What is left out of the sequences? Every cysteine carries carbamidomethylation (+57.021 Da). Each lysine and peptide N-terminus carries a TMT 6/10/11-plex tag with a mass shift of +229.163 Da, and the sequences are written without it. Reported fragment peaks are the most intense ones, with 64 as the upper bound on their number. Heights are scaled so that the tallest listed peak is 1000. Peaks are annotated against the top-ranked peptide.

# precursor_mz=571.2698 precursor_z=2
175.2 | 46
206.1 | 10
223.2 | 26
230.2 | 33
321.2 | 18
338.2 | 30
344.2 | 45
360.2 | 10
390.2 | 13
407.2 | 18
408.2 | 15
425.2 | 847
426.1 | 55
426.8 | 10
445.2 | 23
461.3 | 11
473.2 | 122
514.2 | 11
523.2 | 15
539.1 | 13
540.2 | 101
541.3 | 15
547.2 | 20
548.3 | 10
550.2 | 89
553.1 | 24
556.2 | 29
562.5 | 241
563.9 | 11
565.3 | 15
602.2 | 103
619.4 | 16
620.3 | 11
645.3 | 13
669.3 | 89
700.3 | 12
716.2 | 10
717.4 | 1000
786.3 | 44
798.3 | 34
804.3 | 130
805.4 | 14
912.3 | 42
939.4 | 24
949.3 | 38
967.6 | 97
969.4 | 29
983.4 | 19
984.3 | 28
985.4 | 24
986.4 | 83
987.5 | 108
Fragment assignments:
b4	717.4
y3	425.2
parent-18^2	562.5
b5	804.3
b2	473.2
b3	602.2
y4	540.2
b6	967.6
y5	669.3
y3 13C	426.1
y1	175.2
b1	344.2
b5-18	786.3
b6-18	949.3
y6	798.3
y2	338.2
a6	939.4
a2	445.2
y4 13C	541.3
b5 13C	805.4
Plausible peptides:
  NEEDSYR - very strong
Mods: only the fixed ones
Elemental formula: C44[13C]4H73N12[15N]O19
Calculated monoisotopic mass: 1140.5250 Da
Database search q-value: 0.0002
Residues whose order the peaks leave open: none

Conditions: The sample was sourced from Paratrimastix pyriformis. Experimental condition: material: cells; tmt channels: differential centrifugation subcellular fractions (LOPIT). The enzyme used for digestion was trypsin. Measured on Orbitrap Fusion (CID). Fragment m/z values are accurate only to about 0.5.